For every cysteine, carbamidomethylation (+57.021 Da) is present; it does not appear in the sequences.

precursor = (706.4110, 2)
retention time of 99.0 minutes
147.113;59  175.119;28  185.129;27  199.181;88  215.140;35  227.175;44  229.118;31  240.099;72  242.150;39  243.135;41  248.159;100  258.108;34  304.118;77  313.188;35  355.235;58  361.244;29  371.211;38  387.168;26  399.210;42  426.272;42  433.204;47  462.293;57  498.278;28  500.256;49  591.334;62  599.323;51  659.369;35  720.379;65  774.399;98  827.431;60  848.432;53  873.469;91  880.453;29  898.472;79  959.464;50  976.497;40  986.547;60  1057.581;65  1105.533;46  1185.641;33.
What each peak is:
y3 +REE 433.204
y5 +LL 659.369
y6 +D 774.399
y7 +V 873.469
y8 +L 986.547
y9 +A 1057.581
y10 +Q 1185.641
b2 +LL 227.175
b3 +Q 355.235
b4 +A 426.272
a2 199.181
int(LQA) 313.188
Assignment: LLQALVDLLREE
How sure: 99%
Mods: none
Theoretical neutral mass: 1410.8082 Da
Cleavages seen: 7 of 11
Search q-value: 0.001
Source protein: Neuroendocrine convertase 1 (PCSK1, Q9GLR1)
Protein's organism: Bos taurus
Observed mass: 1410.807 Da
Peptide ends: one end was not made by the enzyme
Order taken from the database: R10-E12

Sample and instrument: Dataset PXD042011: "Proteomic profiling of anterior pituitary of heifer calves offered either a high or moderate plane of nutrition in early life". The specimen is from Bos taurus. Sample details: material: anterior pituitary; time: 21 weeks of age. enzyme=trypsin. Measured on Q Exactive HF (HCD).